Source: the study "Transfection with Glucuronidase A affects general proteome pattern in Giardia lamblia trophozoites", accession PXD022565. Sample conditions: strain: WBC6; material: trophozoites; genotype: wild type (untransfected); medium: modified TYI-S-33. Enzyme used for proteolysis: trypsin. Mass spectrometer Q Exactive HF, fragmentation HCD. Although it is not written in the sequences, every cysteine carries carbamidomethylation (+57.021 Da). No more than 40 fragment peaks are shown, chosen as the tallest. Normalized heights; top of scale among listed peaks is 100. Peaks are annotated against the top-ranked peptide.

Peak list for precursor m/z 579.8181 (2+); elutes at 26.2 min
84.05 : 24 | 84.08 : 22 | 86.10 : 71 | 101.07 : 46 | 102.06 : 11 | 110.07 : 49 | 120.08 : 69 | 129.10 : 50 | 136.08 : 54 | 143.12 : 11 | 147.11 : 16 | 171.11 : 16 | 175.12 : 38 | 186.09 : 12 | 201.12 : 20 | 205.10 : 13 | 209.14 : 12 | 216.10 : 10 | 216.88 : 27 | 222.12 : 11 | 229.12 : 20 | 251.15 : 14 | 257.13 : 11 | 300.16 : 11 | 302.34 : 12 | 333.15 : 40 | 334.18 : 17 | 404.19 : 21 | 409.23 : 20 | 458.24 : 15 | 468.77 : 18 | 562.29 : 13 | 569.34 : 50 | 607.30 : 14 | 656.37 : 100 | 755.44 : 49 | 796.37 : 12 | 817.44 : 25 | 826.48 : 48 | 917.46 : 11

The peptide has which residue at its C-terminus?
Arginine, written R.

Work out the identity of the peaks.
175.12: y_1 +R, 569.34: y_5, 656.37: y_6 +S, 755.44: y_7 +V, 826.48: y_8 +A, 205.10: b_2 +FG, 333.15: b_3 +Q, 404.19: b_4 +A, 468.77: y_9-H2O²⁺, 143.12: int. AV-CO, 171.11: int. AV, 186.09: int. GQ, 257.13: int. GQA, 84.05: imm(Q-NH3), 86.10: imm(L/I), 101.07: imm(Q), 120.08: imm(F)

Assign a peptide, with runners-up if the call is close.
FGQAVSPSPIR
Estimated confidence: 0.99